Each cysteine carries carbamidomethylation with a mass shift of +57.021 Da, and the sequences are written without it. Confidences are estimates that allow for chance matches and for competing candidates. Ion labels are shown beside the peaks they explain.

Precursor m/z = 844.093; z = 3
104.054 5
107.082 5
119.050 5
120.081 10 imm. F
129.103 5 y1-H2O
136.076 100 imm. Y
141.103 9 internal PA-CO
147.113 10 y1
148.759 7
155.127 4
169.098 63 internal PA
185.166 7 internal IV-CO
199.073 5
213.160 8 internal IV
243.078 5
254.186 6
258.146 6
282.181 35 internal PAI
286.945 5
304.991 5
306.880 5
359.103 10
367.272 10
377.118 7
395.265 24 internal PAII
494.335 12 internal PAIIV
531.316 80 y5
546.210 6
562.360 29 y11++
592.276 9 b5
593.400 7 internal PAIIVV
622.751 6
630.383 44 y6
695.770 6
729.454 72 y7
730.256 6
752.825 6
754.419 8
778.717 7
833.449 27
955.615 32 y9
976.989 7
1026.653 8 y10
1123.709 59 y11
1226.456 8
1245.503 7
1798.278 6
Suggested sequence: INSNYEFCDTYPAIIVVPTSVK
Assignment confidence: 90%
Could also be: none close
Elemental formula: C115H176N26O36S
Monoisotopic mass: 2529.2461 Da
Intensity explained: 77%
Bonds covered: 8 of 21
Taxon: Homo sapiens
Measured neutral mass: 2529.257 Da

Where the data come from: Species: Homo sapiens. Recorded for this sample: material: colorectal tissue, microdissected cells (FFPE); clinical group: adenoma. The proteins were cleaved with trypsin. Fragmented by HCD.